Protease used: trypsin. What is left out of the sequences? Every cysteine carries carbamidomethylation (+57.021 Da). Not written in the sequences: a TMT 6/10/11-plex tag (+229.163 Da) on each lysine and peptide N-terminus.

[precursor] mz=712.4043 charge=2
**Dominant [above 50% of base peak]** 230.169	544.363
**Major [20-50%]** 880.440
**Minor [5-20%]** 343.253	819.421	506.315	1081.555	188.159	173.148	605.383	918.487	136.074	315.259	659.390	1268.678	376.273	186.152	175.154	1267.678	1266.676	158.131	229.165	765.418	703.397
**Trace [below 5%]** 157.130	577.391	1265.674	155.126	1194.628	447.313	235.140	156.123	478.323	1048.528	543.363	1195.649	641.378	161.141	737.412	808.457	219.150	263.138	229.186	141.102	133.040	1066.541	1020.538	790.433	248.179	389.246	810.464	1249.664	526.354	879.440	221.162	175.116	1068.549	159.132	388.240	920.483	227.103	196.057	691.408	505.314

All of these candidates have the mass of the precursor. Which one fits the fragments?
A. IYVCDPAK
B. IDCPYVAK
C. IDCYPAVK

A
Ion matches (b and y): 13 for A, 5 for B and 4 for C.

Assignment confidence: very strong, 99%
Interpreted peaks: 376.273 [y(1)], 447.313 [y(2)], 544.363 [y(3)], 659.390 [y(4)], 819.421 [y(5)], 918.487 [y(6)], 1081.555 [y(7)], 343.253 [b(1)], 506.315 [b(2)], 605.383 [b(3)], 765.418 [b(4)], 880.440 [b(5)], 1048.528 [b(7)], 526.354 [y(3)-H2O], 641.378 [y(4)-H2O], 315.259 [a(1)], 478.323 [a(2)], 577.391 [a(3)], 1020.538 [a(7)], 703.397 [precursor-H2O++], 263.138 [internal YV], 136.074 [imm(Y)], 230.169 [intact tag]